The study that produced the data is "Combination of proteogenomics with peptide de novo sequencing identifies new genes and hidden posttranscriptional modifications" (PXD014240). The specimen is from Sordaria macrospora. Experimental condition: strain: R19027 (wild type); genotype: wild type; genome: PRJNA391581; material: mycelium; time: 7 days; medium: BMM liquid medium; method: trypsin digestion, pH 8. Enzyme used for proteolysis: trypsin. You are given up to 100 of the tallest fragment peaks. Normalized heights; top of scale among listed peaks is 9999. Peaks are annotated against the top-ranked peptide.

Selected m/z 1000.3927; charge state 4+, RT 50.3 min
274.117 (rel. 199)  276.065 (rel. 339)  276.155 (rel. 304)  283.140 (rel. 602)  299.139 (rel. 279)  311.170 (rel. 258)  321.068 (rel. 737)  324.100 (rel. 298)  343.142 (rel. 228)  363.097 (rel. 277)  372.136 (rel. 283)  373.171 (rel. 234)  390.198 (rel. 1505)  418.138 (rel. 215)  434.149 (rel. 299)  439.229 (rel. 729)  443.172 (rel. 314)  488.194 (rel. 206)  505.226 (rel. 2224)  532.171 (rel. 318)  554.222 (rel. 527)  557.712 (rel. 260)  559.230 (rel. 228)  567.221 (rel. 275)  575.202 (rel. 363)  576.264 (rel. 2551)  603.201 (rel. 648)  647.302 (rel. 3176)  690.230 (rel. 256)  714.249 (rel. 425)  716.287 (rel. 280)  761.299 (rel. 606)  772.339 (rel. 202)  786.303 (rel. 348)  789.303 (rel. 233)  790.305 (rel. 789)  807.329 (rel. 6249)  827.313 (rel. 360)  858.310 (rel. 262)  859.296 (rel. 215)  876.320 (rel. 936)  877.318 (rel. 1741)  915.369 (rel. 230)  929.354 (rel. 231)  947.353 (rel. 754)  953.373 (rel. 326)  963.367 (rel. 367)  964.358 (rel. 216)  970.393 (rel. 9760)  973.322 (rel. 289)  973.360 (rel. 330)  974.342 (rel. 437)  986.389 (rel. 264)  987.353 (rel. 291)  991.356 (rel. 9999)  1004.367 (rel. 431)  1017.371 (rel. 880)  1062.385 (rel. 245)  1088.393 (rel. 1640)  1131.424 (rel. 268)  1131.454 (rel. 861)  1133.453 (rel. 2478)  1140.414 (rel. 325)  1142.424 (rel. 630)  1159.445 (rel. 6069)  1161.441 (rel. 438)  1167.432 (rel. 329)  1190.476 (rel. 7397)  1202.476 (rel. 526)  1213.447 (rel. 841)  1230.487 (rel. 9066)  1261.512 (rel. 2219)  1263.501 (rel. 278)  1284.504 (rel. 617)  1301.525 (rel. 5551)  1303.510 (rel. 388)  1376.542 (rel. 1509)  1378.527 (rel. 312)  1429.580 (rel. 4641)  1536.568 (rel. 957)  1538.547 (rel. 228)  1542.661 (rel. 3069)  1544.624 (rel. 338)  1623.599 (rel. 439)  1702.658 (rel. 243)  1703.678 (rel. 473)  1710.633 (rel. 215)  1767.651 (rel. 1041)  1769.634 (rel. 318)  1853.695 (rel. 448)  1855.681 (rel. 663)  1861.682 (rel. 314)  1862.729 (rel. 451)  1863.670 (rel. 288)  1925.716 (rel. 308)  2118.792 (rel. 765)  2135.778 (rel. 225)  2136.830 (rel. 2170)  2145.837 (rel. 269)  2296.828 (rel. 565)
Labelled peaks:
| m/z | ion |
|---|---|
| 276.155 | y2 +EK |
| 390.198 | y3 +N |
| 505.226 | y4 +D |
| 576.264 | y5 +A |
| 647.302 | y6 +A |
| 807.329 | y7 +C(+57.02) |
| 970.393 | y8 +Y |
| 1133.453 | y9 +Y |
| 1190.476 | y10 +G |
| 1261.512 | y11 +A |
| 1376.542 | y12 +D |
| 1536.568 | y13 +C(+57.02) |
| 1623.599 | y14 +S |
| 1710.633 | y15 +S |
| 1767.651 | y16 +G |
| 1925.716 | y18 +AS |
| 963.367 | y18++ |
| 2136.830 | y20 +PN |
| 2296.828 | y21 +C(+57.02) |
| 554.222 | b5 |
| 714.249 | b6 +C(+57.02) |
| 877.318 | b7 +Y |
| 991.356 | b8 +N |
| 1159.445 | b10 +PA |
| 1230.487 | b11 +A |
| 1301.525 | b12 +A |
| 1429.580 | b13 +Q |
| 1542.661 | b14 +I |
| 1862.729 | b16 +C(+57.02)C(+57.02) |
| 373.171 | y3-NH3 |
| 488.194 | y4-NH3 |
| 559.230 | y5-NH3 |
| 790.305 | y7-NH3 |
| 953.373 | y8-NH3 |
| 2118.792 | y20-H2O |
| 1140.414 | y21-NH3++ |
| 859.296 | b7-H2O |
| 1142.424 | b10-NH3 |
| 1213.447 | b11-NH3 |
| 1284.504 | b12-NH3 |
| 1853.695 | b34-NH3++ |
| 1131.454 | a10 |
| 276.065 | internal-C(+57.02)D |
| 283.140 | internal-NPA |
| 311.170 | internal-PAAA |
| 321.068 | internal-C(+57.02)C(+57.02) |
| 324.100 | internal-C(+57.02)Y |
| 363.097 | internal-SC(+57.02)D |
| 372.136 | internal-C(+57.02)PN |
| 418.138 | internal-C(+57.02)AAD |
| 434.149 | internal-IC(+57.02)C(+57.02) |
| 439.229 | internal-PAAAQ |
| 443.172 | internal-C(+57.02)PNA |
| 575.202 | internal-HC(+57.02)YN |
Likeliest peptide: DDSVHC(+57.02)YNPAAAQIC(+57.02)C(+57.02)PNASGSSC(+57.02)DAGYYC(+57.02)AADNEK, 99%
Precursor error: +1.9 ppm
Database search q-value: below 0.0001
Protein match: Prp 4 CRoW domain-containing protein (SMACR_01663, A0A8S9A4M7)
Residues: 81-116